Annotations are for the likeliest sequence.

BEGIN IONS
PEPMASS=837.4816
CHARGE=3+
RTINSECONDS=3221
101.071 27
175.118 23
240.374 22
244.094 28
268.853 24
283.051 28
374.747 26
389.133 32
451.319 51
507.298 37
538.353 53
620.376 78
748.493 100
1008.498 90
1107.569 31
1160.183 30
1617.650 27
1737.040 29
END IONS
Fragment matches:
- y(1), 451.319
- y(2), 538.353
- y(4), 748.493
- y(4) 2+, 374.747
- b(2), 507.298
- b(3), 620.376
- b(7), 1008.498
- b(8), 1107.569
- internal-DQ, 244.094
- internal-TGDD, 389.133
- Imm-Q, 101.071
Potential peptides:
1) (tmtpro)-MAITGDDVSLDQIVPLSK(tmtpro) (0.90)
Modifications: a TMTpro tag on the N-terminus and a TMTpro tag on K18 | Molecular formula: C98[13C]14H190N22[15N]4O35S | Calculated mass: 2509.3959 Da | Bonds covered: 7 of 17 | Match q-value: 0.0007 | Source protein: Type II inositol 1,4,5-trisphosphate 5-phosphatase (Inpp5b, Q8K337) | Position in protein: 60-77 | Organism: Mus musculus | Precursor neutral mass: 2509.423 Da | Residues whose order the peaks leave open: M1-A2, T4-D7, S9-V14, P15-L16

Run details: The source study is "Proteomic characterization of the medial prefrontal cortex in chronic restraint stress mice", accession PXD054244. Taxon: Mus musculus. Experimental condition: material: medial prefrontal cortex. enzyme=trypsin. MS used: Orbitrap Fusion Lumos.